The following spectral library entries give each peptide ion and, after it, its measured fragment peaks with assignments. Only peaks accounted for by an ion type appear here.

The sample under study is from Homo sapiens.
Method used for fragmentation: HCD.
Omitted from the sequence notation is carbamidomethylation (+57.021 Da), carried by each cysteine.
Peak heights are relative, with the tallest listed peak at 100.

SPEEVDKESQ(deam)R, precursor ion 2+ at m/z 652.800
102.055 32 E immonium
157.097 55 a2
175.119 45 y1
185.092 43 b2
217.081 10 int. ES
296.124 9 b3-H2O
314.135 33 b3
391.194 26 y3
443.178 56 b4
496.236 14 y8^2+
514.255 13 a5
520.237 15 y4
542.250 26 b5
551.756 23 y9-H2O^2+
560.761 42 y9^2+
609.285 100 y10^2+
643.796 75 precursor-H2O^2+
648.334 54 y5
657.272 15 b6
763.362 75 y6
862.423 51 y7
991.468 57 y8
1120.512 45 y9
Confidence: 90%

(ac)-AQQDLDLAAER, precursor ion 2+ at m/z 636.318
114.055 27 b1
175.119 31 y1
214.119 8 a2
242.114 42 b2
257.124 10 int. QQ
304.162 9 y2
372.151 17 int. QQD
375.198 38 y3
446.235 54 y4
485.200 19 b4
506.758 14 y9-H2O^2+
559.320 69 y5
570.787 39 y10-H2O^2+
674.348 87 y6
787.431 67 y7
902.457 100 y8
1012.501 9 y9-H2O
1013.492 23 y9-NH3
1030.517 55 y9
1141.550 14 y10-NH3
Confidence: 99%

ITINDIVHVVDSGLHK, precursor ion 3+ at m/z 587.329
110.072 39 H immonium
129.103 14 y1-H2O
187.145 100 a2
197.129 21 b2-H2O
201.124 30 int. DI-CO
215.140 67 b2
229.119 17 int. DI
266.163 16 y2-H2O
284.172 23 y2
343.163 37 int. IND
435.274 11 int. VHVV
444.208 14 int. TIND
496.271 22 y9^2+
541.312 44 y5
545.805 14 y10^2+
656.340 19 y6
708.375 22 y13-NH3^2+
716.882 73 y13^2+
755.405 44 y7
764.421 13 y14-H2O^2+
773.424 93 y14^2+
815.437 13 y15-NH3^2+
823.948 55 y15^2+
854.477 35 y8
991.536 66 y9
1090.607 27 y10
Confidence: 99%

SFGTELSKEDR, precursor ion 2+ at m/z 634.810
120.081 7 F immonium
159.078 5 int. GT
175.119 58 y1
207.114 100 a2
235.109 34 b2
290.147 58 y2
393.176 7 b4
419.188 17 y3
504.216 25 b5-H2O
517.766 31 y9^2+
547.292 22 y4
617.300 22 b6-H2O
626.307 9 precursor-NH3^2+
747.401 46 y6
876.459 24 y7
977.486 8 y8
979.492 24 b9
1034.519 61 y9
1094.512 11 b10
Confidence: 99%